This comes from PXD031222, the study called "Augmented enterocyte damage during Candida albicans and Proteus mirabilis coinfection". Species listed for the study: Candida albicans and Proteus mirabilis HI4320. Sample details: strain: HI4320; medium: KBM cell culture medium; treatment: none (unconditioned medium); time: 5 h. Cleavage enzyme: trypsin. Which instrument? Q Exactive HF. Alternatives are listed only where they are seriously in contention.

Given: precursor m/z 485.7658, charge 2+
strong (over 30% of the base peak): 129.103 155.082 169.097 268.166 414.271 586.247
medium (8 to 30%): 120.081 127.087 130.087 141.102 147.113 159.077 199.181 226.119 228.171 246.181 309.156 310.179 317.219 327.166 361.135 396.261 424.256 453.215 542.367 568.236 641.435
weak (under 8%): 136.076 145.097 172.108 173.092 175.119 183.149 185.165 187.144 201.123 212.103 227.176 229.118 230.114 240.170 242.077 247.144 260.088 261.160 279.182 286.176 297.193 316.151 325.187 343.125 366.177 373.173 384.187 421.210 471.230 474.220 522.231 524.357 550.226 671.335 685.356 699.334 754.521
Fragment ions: immonium F (120.081), y1-18 (129.103), y1-17 (130.087), immonium Y (136.076), a2 (145.097), y1 (147.113), b2-18 (155.082), b2 (173.092), b3-18 (268.166), b3 (286.176), y2 (310.179), y3-18 (421.210), y5 (685.356)
Candidates:
  ATLFVEYK, 98%
Mods: none | Chemical formula: C47H71N9O13 | Theoretical neutral mass: 969.5171 Da | Cleavages seen: 4 of 7 | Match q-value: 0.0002 | Protein: Protein translocase subunit SecD (secD, B4EU15) | Protein positions: 366-373 | Neutral mass: 969.517 Da